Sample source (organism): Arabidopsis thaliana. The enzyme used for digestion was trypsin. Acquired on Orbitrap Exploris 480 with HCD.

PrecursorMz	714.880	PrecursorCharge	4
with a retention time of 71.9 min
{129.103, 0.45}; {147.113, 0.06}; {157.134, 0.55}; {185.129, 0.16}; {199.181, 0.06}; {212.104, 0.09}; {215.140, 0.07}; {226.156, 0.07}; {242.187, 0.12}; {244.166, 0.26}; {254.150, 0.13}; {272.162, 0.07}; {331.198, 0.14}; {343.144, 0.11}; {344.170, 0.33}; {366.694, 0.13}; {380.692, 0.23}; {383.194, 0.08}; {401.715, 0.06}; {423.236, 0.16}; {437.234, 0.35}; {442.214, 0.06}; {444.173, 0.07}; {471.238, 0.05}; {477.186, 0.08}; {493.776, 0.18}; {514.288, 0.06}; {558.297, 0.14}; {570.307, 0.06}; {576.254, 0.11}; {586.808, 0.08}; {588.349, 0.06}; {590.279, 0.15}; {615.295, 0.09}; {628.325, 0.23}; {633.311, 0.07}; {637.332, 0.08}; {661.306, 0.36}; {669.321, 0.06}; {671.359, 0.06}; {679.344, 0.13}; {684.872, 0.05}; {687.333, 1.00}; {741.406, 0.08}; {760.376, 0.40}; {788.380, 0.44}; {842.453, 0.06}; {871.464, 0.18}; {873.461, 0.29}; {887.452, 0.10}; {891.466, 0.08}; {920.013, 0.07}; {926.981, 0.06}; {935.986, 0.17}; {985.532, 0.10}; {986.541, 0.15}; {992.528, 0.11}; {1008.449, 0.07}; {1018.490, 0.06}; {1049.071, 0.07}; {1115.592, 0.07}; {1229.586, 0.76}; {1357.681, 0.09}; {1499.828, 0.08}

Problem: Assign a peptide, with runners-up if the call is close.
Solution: ALSDHHVLLEGTLLKPNMVTPGSDSPK (very high, 99%)

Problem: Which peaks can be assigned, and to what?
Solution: y1-H2O 129.103; y1 147.113; a2 157.134; b2 185.129; int. PN 212.104; int. TL 215.140; y2-H2O 226.156; int. LK 242.187; y2 244.166; b3-H2O 254.150; b3 272.162; y3 331.198; int. PNM 343.144; y7++ 344.170; b7++ 380.692; b8++ 437.234; int. PNMV 442.214; int. PGSDS 444.173; int. KPNM 471.238; int. SDHH 477.186; b9++ 493.776; b10++ 558.297; b11++ 586.808; y6 590.279; y12++ 615.295; b12-H2O++ 628.325; a6 633.311; b12++ 637.332; b6 661.306; y7-H2O 669.321; y13++ 679.344; b13-H2O++ 684.872; y7 687.333; b14-H2O++ 741.406; b7 760.376; y8 788.380; y17++ 871.464; b8 873.461; y9 887.452; y25+++ 891.466; b17++ 920.013; y18-H2O++ 926.981; y18++ 935.986; b18++ 985.532; b9 986.541; y19++ 992.528; y10 1018.490; y20++ 1049.071; b10 1115.592; y12 1229.586; y13 1357.681; b14 1499.828

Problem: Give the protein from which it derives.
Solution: Fructose-bisphosphate aldolase 8, cytosolic (FBA8, Q9LF98), residues 211 to 237 (shared; other genes: 2).